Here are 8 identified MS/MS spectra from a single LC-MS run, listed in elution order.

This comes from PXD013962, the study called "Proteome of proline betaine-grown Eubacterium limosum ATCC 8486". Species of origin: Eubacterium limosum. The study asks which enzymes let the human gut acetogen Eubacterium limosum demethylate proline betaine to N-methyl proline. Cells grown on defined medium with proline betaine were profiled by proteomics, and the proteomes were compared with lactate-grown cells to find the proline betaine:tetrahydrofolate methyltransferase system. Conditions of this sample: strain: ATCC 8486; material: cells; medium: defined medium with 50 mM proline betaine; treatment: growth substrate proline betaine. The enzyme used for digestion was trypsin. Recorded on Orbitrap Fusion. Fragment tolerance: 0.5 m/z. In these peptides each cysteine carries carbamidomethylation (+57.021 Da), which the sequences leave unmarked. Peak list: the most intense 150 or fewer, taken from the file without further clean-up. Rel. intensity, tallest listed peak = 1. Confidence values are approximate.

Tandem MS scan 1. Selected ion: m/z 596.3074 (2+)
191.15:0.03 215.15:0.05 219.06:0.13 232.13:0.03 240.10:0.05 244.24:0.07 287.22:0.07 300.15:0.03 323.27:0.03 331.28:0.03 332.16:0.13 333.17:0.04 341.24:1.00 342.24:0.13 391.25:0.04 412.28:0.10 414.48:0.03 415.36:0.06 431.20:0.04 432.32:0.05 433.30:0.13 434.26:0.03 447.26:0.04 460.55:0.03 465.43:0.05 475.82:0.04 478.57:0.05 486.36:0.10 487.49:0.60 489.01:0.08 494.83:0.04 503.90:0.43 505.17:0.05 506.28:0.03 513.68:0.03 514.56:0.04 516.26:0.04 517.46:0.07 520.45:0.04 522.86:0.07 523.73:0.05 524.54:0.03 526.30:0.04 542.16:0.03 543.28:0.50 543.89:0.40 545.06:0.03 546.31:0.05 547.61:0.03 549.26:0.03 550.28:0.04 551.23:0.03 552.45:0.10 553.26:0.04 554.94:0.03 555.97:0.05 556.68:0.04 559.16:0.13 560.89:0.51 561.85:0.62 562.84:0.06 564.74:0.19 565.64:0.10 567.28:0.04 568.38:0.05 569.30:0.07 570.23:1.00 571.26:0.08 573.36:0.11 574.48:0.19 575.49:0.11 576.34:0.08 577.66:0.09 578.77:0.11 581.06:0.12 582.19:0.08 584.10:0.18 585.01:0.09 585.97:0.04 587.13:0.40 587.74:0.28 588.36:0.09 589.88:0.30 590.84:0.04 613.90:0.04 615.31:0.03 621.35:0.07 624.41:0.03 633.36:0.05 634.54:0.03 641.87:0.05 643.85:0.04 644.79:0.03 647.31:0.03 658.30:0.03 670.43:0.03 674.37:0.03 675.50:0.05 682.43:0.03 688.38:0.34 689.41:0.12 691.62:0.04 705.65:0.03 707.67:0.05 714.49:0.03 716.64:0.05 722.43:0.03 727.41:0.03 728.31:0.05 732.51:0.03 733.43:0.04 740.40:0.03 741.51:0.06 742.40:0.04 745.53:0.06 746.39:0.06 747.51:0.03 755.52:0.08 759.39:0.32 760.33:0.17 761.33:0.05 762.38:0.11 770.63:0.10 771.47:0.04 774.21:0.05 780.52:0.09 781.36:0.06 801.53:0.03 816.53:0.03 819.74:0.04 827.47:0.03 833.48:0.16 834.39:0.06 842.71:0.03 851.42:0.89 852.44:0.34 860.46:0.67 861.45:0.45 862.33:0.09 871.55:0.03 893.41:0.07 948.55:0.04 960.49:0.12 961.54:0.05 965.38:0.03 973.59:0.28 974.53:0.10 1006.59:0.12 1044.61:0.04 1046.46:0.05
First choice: FAITAEM(ox)APPK - near certain, 99%
Fragment assignments: 191.15 a(2); 219.06 b(2); 244.24 y(2); 323.27 y(3)-H2O; 332.16 b(3); 341.24 y(3); 412.28 y(4); 433.30 b(4); 434.26 b(4) iso1; 486.36 b(5)-H2O; 487.49 y(9)²⁺; 587.13 precursor-H2O²⁺; 615.31 b(6)-H2O; 633.36 b(6); 688.38 y(6); 689.41 y(6) iso1; 759.39 y(7); 760.33 y(7) iso1; 762.38 b(7)-H2O; 780.52 b(7); 833.48 b(8)-H2O; 834.39 b(8)-H2O iso1; 851.42 b(8); 852.44 b(8) iso1; 860.46 y(8); 861.45 y(8) iso1; 948.55 b(9); 973.59 y(9); 974.53 y(9) iso1; 1044.61 y(10)

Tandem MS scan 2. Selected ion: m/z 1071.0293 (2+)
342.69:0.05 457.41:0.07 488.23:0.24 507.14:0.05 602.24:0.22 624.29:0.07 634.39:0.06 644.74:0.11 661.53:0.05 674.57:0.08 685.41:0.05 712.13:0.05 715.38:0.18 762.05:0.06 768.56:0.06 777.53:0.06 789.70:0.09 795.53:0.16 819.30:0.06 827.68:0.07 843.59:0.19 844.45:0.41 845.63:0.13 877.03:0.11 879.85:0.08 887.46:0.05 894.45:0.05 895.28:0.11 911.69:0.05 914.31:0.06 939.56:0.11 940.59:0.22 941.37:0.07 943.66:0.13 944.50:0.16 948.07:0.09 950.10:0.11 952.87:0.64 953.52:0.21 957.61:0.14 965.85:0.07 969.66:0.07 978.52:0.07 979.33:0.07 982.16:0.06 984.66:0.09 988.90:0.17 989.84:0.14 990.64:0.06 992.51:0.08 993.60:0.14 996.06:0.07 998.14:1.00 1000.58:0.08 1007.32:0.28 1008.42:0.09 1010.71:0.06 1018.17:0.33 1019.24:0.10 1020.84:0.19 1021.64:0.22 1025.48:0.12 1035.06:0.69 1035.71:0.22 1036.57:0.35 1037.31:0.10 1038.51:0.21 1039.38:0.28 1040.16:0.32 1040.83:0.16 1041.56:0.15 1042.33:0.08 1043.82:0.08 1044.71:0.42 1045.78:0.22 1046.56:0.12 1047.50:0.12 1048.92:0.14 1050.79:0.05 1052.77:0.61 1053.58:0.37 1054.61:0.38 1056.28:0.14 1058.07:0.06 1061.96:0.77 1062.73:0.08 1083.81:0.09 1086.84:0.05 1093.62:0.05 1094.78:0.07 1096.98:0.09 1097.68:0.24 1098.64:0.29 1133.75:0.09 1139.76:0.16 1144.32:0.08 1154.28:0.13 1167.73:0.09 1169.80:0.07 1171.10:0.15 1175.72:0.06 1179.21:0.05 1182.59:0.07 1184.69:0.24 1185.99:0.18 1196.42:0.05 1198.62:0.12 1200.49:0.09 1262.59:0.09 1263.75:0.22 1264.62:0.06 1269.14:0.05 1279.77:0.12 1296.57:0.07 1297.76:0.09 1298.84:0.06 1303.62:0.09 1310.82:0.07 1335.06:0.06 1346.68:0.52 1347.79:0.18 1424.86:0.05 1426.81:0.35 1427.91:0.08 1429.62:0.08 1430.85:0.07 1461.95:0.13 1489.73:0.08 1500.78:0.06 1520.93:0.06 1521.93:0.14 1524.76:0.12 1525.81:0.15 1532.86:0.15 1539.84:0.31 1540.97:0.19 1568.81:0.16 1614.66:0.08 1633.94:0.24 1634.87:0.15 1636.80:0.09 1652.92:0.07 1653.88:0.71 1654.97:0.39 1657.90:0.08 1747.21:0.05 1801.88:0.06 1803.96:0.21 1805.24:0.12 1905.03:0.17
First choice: VHTGLTADCTKLEINPEDK - near certain, 99%
Fragment assignments: 488.23 y(4); 602.24 y(5); 715.38 y(6); 777.53 b(8)-H2O; 795.53 b(8); 844.45 y(7); 845.63 y(7) iso1; 939.56 y(8)-H2O; 940.59 y(8)-NH3 or b(17)²⁺; 952.87 y(17)²⁺; 957.61 y(8); 998.14 b(18)²⁺; 1021.64 y(18)²⁺; 1038.51 b(10)-H2O; 1061.96 precursor-H2O²⁺; 1184.69 b(11); 1279.77 b(12)-H2O; 1297.76 b(12); 1298.84 b(12) iso1; 1346.68 y(11); 1347.79 y(11) iso1; 1426.81 b(13); 1427.91 b(13) iso1; 1532.86 y(13); 1539.84 b(14); 1540.97 b(14) iso1; 1633.94 y(14); 1634.87 y(14) iso1; 1636.80 b(15)-NH3; 1653.88 b(15); 1654.97 b(15) iso1; 1803.96 y(16); 1905.03 y(17)

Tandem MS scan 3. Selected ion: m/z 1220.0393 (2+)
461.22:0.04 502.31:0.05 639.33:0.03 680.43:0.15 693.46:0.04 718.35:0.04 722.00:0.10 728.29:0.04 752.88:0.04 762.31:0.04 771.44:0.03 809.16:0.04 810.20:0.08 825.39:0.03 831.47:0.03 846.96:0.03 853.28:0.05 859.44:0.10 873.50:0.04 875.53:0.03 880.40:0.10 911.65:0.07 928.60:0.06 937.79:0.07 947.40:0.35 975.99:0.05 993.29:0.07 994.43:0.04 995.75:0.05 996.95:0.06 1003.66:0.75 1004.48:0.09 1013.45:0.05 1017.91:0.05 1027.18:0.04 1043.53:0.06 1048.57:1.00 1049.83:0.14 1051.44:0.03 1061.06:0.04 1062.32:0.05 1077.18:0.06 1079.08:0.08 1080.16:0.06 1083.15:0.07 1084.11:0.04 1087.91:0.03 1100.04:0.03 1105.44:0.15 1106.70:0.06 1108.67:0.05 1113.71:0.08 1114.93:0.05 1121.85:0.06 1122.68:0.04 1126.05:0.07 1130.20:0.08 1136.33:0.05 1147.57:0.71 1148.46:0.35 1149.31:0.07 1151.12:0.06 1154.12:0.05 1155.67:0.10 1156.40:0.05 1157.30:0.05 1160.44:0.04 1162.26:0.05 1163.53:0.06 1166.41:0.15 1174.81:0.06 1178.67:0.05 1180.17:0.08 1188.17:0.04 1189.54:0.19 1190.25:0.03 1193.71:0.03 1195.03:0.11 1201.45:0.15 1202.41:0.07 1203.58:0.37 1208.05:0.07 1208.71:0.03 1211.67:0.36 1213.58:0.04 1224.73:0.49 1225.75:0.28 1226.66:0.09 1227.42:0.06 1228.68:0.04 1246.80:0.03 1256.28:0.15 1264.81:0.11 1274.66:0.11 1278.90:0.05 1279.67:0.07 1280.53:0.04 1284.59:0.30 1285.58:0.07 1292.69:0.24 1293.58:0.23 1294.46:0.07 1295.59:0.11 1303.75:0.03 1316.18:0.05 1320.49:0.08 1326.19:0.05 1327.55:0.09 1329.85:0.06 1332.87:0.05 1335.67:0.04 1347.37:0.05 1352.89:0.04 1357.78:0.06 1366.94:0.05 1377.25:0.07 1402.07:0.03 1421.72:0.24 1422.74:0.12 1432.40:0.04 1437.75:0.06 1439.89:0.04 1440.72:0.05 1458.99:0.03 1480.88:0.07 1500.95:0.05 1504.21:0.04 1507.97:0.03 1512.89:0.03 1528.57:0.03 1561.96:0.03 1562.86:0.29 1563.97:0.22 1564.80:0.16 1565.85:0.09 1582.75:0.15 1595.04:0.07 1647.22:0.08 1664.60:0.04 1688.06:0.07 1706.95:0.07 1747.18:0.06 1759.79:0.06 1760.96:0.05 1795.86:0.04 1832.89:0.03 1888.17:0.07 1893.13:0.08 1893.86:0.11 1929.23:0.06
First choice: NGFDIPTLCHHPGLAEQGCCR - very likely, 90%
Fragment assignments: 680.43 y(5); 880.40 y(7); 947.40 y(16)²⁺; 1003.66 y(17)²⁺; 1147.57 y(10); 1148.46 y(10) iso1; 1155.67 b(10); 1274.66 b(11)-H2O; 1284.59 y(11); 1285.58 y(11) iso1; 1292.69 b(11); 1293.58 b(11) iso1; 1421.72 y(12); 1422.74 y(12) iso1; 1795.86 y(15)

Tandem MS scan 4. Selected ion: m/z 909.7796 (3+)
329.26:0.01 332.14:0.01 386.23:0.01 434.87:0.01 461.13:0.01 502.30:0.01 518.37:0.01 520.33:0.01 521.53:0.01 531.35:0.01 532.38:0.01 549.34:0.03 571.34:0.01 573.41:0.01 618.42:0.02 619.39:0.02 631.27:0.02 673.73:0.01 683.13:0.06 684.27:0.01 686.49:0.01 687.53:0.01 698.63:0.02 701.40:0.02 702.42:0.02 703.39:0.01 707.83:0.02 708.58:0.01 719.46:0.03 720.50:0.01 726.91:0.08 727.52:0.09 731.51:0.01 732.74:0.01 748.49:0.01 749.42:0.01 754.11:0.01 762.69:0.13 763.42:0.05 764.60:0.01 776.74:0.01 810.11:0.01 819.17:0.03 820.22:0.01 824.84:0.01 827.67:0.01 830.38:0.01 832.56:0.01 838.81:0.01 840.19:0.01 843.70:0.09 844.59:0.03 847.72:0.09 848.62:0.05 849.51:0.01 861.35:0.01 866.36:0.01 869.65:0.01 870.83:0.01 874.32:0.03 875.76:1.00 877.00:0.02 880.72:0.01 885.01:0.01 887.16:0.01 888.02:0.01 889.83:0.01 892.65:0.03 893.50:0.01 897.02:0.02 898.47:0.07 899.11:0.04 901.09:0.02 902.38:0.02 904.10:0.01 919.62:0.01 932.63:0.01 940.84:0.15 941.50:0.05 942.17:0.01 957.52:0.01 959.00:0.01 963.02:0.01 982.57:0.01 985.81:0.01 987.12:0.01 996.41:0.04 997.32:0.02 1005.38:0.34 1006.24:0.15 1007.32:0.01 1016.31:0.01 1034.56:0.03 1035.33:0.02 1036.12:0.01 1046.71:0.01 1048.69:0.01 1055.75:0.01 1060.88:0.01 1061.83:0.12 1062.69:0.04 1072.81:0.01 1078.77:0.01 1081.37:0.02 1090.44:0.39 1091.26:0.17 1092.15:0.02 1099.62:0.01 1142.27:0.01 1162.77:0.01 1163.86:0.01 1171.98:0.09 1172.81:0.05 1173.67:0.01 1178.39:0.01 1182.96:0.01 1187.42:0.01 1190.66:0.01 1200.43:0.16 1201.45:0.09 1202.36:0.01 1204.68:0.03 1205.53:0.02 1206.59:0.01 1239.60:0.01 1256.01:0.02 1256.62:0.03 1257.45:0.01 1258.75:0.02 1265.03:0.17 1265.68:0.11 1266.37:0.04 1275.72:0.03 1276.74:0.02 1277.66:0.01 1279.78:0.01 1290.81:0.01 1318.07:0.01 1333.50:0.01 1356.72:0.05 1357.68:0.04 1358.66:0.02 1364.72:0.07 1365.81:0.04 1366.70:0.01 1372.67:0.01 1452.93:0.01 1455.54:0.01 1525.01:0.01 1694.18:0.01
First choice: AQEGYGIEADGIAGPVTTEHLSEQVR - near certain, 99%
Fragment assignments: 549.34 b(5); 618.42 y(5); 698.63 y(12)²⁺; 701.40 b(7)-H2O; 719.46 b(7); 720.50 b(7) iso1; 726.91 y(13)²⁺; 762.69 y(14)²⁺; 819.17 y(15)²⁺; 843.70 y(24)³⁺; 847.72 y(16)²⁺; 902.38 b(9)-NH3; 940.84 y(18)²⁺; 1005.38 y(19)²⁺; 1034.56 b(10); 1061.83 y(20)²⁺; 1090.44 y(21)²⁺; 1171.98 y(22)²⁺; 1200.43 y(23)²⁺; 1204.68 b(12); 1205.53 b(12) iso1; 1265.03 y(24)²⁺; 1275.72 b(13); 1276.74 b(13) iso1

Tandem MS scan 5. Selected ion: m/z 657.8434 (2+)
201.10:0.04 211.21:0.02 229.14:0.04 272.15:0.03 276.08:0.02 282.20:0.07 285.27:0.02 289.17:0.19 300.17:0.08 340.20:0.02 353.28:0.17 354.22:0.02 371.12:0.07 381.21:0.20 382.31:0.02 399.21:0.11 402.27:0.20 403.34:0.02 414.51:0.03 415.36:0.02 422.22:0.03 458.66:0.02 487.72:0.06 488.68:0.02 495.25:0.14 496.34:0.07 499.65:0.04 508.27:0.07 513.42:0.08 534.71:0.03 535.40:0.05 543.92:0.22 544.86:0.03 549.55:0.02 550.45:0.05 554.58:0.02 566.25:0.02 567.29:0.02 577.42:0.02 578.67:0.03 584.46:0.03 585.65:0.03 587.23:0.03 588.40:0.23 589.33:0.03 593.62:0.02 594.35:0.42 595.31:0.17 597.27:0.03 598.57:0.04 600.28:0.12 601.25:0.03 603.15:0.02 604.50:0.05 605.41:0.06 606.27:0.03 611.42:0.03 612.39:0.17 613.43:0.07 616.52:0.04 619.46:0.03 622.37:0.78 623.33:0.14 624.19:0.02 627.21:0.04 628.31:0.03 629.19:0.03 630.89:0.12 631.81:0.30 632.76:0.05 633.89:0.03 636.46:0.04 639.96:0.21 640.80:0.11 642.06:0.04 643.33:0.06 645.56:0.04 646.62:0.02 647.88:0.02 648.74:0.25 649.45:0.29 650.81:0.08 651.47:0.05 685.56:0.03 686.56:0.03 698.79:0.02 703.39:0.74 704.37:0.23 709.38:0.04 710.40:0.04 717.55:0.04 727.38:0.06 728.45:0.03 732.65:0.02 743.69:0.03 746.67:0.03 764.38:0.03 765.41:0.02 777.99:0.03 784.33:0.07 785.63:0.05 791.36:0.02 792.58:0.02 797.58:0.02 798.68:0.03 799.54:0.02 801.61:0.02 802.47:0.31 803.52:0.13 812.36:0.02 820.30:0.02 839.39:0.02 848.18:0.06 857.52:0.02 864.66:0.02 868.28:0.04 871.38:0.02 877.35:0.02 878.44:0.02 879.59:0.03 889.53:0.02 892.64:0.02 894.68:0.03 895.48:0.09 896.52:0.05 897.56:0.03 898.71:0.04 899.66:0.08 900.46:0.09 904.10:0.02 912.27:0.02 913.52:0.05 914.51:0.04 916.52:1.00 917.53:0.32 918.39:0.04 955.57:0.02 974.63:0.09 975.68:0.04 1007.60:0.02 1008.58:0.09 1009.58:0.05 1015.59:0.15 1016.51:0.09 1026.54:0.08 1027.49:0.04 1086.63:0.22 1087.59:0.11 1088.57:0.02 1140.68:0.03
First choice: EVAVNVDWINR - near certain, 99%
Fragment assignments: 211.21 b(2)-H2O; 229.14 b(2); 282.20 b(3)-H2O; 289.17 y(2); 300.17 b(3); 381.21 b(4)-H2O; 382.31 b(4)-H2O iso1; 399.21 b(4); 402.27 y(3); 403.34 y(3) iso1; 495.25 b(5)-H2O; 543.92 y(9)²⁺; 588.40 y(4); 589.33 y(4) iso1; 594.35 b(6)-H2O; 595.31 b(6)-H2O iso1; 612.39 b(6); 613.43 b(6) iso1; 648.74 precursor-H2O²⁺; 703.39 y(5); 704.37 y(5) iso1; 709.38 b(7)-H2O; 727.38 b(7); 728.45 b(7) iso1; 802.47 y(6); 803.52 y(6) iso1; 895.48 b(8)-H2O; 913.52 b(8); 914.51 b(8) iso1; 916.52 y(7); 917.53 y(7) iso1; 1008.58 b(9)-H2O; 1015.59 y(8); 1016.51 y(8) iso1; 1026.54 b(9); 1027.49 b(9) iso1; 1086.63 y(9); 1087.59 y(9) iso1; 1140.68 b(10)

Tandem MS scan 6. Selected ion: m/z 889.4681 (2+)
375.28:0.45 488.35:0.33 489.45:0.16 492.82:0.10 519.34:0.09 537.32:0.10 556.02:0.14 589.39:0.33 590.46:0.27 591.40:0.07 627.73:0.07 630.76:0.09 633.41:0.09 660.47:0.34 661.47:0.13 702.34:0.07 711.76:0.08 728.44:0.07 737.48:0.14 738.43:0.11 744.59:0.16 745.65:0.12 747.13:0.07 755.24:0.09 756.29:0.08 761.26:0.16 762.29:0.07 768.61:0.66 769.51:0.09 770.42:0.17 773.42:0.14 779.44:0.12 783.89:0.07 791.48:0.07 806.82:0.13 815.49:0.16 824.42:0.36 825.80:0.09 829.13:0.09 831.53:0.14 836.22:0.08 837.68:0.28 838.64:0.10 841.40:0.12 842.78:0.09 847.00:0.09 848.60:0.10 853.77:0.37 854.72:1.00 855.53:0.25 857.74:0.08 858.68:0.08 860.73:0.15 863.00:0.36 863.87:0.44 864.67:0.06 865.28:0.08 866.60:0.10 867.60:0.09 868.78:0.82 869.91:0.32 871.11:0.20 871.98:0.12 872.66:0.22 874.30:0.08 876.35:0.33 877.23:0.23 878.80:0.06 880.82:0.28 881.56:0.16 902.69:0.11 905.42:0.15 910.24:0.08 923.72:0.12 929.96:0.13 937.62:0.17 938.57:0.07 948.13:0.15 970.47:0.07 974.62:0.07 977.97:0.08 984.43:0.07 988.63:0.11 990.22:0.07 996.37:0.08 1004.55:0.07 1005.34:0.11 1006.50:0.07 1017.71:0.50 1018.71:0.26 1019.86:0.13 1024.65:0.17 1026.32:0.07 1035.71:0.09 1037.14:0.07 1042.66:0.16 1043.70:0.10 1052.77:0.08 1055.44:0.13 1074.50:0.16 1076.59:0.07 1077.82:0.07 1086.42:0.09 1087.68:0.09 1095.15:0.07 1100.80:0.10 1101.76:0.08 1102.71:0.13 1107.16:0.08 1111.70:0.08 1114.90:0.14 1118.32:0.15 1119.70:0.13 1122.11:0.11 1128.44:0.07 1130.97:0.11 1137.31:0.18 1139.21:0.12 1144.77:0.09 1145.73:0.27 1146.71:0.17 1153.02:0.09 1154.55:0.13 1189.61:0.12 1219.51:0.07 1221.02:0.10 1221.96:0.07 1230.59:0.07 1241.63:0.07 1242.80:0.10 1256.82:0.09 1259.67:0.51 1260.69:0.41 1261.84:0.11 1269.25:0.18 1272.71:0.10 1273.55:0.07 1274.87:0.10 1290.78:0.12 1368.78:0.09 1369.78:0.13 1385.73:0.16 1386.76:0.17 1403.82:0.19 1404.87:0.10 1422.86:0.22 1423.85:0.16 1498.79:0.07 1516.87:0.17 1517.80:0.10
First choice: LELYNQDELATIISR - near certain, 99%
Fragment assignments: 375.28 y(3); 488.35 y(4); 519.34 b(4); 589.39 y(5); 633.41 b(5); 660.47 y(6); 661.47 y(6) iso1; 768.61 y(13)²⁺; 876.35 b(7); 877.23 b(7) iso1; 902.69 y(8); 1017.71 y(9); 1018.71 y(9) iso1; 1145.73 y(10); 1146.71 y(10) iso1; 1189.61 b(10); 1241.63 y(11)-H2O; 1259.67 y(11); 1260.69 y(11) iso1; 1385.73 b(12)-H2O; 1386.76 b(12)-NH3; 1403.82 b(12); 1404.87 b(12) iso1; 1422.86 y(12); 1423.85 y(12) iso1; 1498.79 b(13)-H2O; 1516.87 b(13)

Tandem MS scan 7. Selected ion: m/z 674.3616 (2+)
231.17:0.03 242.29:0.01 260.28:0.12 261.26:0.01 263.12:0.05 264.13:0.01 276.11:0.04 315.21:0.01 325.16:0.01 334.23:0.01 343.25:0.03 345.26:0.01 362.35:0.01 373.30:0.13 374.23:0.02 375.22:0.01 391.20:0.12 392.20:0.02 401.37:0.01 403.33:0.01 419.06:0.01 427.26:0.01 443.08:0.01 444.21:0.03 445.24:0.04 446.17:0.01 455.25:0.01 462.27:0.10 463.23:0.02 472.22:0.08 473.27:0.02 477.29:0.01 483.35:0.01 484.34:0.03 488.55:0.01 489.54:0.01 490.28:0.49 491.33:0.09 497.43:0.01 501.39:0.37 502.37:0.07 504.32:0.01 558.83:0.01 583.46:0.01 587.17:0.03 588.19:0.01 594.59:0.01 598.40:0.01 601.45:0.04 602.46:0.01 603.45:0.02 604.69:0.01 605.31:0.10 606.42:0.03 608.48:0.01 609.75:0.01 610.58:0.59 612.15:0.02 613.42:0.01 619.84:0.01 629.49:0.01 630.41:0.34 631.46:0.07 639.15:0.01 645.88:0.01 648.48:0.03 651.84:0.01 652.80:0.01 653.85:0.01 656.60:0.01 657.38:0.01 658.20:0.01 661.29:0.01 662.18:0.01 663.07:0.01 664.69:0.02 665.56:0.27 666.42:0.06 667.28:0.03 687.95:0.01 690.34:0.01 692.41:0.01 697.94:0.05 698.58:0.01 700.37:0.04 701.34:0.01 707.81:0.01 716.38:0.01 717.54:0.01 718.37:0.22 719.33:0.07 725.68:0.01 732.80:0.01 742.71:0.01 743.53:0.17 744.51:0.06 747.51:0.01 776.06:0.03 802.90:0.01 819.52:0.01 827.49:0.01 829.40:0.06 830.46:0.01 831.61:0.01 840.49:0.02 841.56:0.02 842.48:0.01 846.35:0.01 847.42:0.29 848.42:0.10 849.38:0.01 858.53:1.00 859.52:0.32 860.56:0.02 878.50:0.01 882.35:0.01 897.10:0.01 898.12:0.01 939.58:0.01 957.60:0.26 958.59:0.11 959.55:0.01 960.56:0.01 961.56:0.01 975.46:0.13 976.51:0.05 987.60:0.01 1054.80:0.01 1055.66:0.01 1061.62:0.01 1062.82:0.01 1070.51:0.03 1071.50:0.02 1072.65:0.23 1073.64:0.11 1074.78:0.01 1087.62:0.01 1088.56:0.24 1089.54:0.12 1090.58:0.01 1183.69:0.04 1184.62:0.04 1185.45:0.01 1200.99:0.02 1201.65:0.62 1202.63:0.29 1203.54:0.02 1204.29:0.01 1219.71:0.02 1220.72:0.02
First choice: GAFDVDLEQILK - near certain, 99%
Fragment assignments: 260.28 y(2); 276.11 b(3); 373.30 y(3); 374.23 y(3) iso1; 391.20 b(4); 392.20 b(4) iso1; 462.27 a(5); 472.22 b(5)-H2O; 473.27 b(5)-H2O iso1; 484.34 y(4)-NH3; 490.28 b(5); 491.33 b(5) iso1; 501.39 y(4); 502.37 y(4) iso1; 605.31 b(6); 606.42 b(6) iso1; 610.58 y(10)²⁺; 630.41 y(5); 631.46 y(5) iso1; 665.56 precursor-H2O²⁺; 700.37 b(7)-H2O; 701.34 b(7)-H2O iso1; 718.37 b(7); 719.33 b(7) iso1; 743.53 y(6); 744.51 y(6) iso1; 829.40 b(8)-H2O; 830.46 b(8)-H2O iso1; 841.56 y(7)-NH3; 842.48 y(7)-NH3 iso1; 847.42 b(8); 848.42 b(8) iso1; 858.53 y(7); 859.52 y(7) iso1; 957.60 y(8); 958.59 y(8) iso1; 975.46 b(9); 976.51 b(9) iso1; 1070.51 b(10)-H2O; 1072.65 y(9); 1073.64 y(9) iso1; 1088.56 b(10); 1089.54 b(10) iso1; 1183.69 b(11)-H2O; 1201.65 b(11)

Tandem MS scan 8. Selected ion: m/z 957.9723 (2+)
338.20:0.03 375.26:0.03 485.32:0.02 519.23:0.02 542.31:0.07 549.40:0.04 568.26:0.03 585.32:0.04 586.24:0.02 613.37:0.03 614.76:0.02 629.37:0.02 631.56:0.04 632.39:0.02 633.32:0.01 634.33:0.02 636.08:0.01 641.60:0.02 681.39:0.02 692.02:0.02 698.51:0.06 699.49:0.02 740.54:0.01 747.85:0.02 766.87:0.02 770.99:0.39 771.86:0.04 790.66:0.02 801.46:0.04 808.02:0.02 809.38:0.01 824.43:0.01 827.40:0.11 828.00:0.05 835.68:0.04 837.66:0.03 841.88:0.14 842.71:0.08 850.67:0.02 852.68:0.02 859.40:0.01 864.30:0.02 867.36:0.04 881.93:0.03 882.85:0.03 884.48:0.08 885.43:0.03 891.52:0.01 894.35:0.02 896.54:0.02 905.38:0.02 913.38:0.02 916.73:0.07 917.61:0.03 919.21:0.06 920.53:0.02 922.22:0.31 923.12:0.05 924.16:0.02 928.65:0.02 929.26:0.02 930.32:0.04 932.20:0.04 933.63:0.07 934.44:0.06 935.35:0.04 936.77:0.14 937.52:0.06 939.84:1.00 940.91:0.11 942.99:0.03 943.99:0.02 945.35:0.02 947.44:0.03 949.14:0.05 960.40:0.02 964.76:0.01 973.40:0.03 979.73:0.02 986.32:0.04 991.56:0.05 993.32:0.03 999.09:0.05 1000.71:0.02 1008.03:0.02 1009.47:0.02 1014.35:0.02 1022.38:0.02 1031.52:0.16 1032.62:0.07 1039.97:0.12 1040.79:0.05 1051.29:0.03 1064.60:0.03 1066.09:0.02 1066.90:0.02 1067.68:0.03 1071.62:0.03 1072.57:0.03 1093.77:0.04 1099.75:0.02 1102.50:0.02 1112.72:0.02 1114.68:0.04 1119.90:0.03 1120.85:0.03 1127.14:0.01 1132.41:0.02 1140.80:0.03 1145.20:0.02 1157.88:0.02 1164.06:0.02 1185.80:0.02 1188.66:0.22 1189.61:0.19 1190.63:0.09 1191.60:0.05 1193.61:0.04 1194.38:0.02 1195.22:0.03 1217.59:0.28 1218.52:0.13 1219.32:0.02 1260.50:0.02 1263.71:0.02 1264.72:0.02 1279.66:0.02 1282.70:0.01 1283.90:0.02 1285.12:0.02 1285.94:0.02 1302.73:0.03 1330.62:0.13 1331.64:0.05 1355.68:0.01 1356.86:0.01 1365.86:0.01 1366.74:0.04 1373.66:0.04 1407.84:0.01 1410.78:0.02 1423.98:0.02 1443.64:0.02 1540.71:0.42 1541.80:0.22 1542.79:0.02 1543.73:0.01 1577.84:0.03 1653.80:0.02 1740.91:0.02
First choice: FNIPIIWDDSTAGFYR - near certain, 99%
Fragment assignments: 338.20 y(2); 375.26 b(3); 542.31 y(4); 568.26 b(5)-NH3; 585.32 b(5); 586.24 b(5) iso1; 613.37 y(5); 698.51 b(6); 699.49 b(6) iso1; 770.99 y(13)²⁺; 801.46 y(7); 827.40 y(14)²⁺; 884.48 b(7) or y(15)²⁺; 1031.52 y(9); 1032.62 y(9) iso1; 1114.68 b(9); 1217.59 y(10); 1218.52 y(10) iso1; 1302.73 b(11); 1330.62 y(11); 1331.64 y(11) iso1; 1373.66 b(12); 1540.71 y(13); 1541.80 y(13) iso1; 1577.84 b(14); 1740.91 b(15)